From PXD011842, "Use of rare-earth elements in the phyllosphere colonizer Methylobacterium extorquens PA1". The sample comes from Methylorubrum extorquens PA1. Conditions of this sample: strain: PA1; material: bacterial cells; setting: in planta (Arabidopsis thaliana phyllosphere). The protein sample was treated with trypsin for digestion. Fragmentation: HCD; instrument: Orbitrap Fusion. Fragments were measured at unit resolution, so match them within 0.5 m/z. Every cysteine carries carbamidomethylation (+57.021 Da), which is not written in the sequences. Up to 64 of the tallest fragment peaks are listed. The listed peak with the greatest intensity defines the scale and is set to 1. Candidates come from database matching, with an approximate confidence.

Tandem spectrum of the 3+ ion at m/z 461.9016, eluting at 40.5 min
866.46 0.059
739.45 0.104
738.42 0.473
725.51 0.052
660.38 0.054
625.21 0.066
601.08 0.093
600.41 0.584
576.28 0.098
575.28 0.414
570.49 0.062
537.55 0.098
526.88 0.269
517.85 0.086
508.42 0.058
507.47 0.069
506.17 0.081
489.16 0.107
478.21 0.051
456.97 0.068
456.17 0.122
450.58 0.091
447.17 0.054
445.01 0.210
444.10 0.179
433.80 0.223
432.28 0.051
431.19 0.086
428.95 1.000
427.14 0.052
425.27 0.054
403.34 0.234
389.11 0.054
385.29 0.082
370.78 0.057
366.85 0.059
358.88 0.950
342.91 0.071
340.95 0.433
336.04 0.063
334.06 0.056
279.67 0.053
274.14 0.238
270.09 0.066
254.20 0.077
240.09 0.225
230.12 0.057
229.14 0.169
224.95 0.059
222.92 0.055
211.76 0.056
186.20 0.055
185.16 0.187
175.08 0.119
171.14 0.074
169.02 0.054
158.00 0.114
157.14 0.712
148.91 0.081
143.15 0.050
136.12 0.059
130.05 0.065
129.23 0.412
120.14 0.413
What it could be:
1. ALFGEKYGDEVR, 99%
Modifications: none | Elemental formula: C62H94N16O20 | Calculated monoisotopic mass: 1382.6830 Da | Error: -0.0 ppm | Matched intensity: 41% | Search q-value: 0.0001 | Source protein: Alanine--tRNA ligase (alaS, A9W5Y4) | Taxon: Methylorubrum extorquens | Neutral mass: 1382.683 Da
Fragment matches:
m/z 175.08: y1
m/z 274.14: y2
m/z 403.34: y3
m/z 575.28: y5
m/z 738.42: y6
m/z 526.88: y9++
m/z 600.41: y10++
m/z 185.16: b2
m/z 389.11: b4
m/z 385.29: y3-H2O
m/z 157.14: a2 or y1-H2O
m/z 433.80: y7++ or b8++
m/z 456.17: parent-H2O+++
m/z 120.14: immonium F
m/z 136.12: immonium Y
m/z 576.28: y5 iso1
m/z 739.45: y6 iso1